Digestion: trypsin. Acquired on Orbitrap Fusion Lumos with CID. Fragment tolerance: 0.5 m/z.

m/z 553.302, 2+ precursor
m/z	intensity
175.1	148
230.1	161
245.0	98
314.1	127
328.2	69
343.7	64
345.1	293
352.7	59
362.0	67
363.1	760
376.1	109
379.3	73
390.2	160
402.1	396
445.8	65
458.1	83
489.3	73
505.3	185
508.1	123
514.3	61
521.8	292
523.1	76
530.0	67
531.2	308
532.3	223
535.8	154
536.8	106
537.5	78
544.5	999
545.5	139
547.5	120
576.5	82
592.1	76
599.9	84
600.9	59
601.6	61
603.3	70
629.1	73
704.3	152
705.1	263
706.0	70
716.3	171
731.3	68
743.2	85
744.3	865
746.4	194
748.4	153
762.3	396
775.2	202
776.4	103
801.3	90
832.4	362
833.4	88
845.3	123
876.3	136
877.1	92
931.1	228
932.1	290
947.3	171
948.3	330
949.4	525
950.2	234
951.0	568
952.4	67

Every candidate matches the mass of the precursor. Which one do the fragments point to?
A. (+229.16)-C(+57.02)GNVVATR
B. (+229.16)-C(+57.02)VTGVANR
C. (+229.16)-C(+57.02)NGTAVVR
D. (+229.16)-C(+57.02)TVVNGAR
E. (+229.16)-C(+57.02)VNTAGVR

It is E, (+229.16)-C(+57.02)VNTAGVR. b and y ions matched to peaks: 6 for A, 7 for B, 6 for C, 4 for D and 10 for E.

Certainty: confident, 99%
Annotated peaks: 175.1 y1, 314.1 y3-NH3, 362.0 a1, 390.2 b1, 402.1 y4, 489.3 b2, 544.5 precursor-H2O^2, 603.3 b3, 704.3 b4, 716.3 y7, 775.2 b5, 776.4 b5 isotope, 832.4 b6, 833.4 b6 isotope